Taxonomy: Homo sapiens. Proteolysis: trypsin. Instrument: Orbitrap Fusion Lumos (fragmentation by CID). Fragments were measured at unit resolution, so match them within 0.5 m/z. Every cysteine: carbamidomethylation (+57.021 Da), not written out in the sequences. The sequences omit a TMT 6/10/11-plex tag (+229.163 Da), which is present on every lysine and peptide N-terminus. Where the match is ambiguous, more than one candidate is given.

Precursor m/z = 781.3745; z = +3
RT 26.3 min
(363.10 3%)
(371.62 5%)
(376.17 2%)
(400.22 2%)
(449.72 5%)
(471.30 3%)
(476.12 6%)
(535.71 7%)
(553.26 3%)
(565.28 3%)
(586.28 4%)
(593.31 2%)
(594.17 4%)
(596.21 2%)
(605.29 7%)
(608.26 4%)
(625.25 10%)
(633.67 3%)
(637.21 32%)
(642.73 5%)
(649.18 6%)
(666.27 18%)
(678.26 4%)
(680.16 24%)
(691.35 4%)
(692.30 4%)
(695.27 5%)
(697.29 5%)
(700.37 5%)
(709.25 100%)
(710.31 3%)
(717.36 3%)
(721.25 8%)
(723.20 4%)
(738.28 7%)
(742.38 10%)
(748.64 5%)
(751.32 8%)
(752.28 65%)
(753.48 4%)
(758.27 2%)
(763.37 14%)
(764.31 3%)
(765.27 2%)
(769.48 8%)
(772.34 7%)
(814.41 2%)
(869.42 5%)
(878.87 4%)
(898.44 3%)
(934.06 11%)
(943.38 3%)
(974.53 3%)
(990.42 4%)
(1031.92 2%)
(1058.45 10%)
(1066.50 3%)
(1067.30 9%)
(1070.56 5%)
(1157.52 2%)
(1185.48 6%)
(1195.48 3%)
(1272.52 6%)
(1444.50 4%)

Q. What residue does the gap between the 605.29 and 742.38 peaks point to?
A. Peak-to-peak difference 137.09; matches histidine (H), residue mass 137.06.

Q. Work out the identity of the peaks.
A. y(3) at 363.10; y(5) at 605.29; y(6) at 742.38; y(6)++ at 371.62; y(8) at 898.44; y(8)++ at 449.72; y(10) at 1070.56; y(10)++ at 535.71; y(11) at 1185.48; y(11)++ at 593.31; y(12)++ at 642.73; y(16)++ at 878.87; b(2) at 400.22; b(3) at 471.30; b(4) at 586.28; b(6) at 814.41; b(7) at 943.38; b(8) at 1058.45; b(9) at 1157.52; b(10) at 1272.52; b(10)++ at 637.21; b(13)++ at 751.32; b(15)++ at 869.42; b(16)++ at 934.06; b(17)++ at 990.42

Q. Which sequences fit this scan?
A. AVADNNEDVDGDGVHEITSR
Match probability: 99%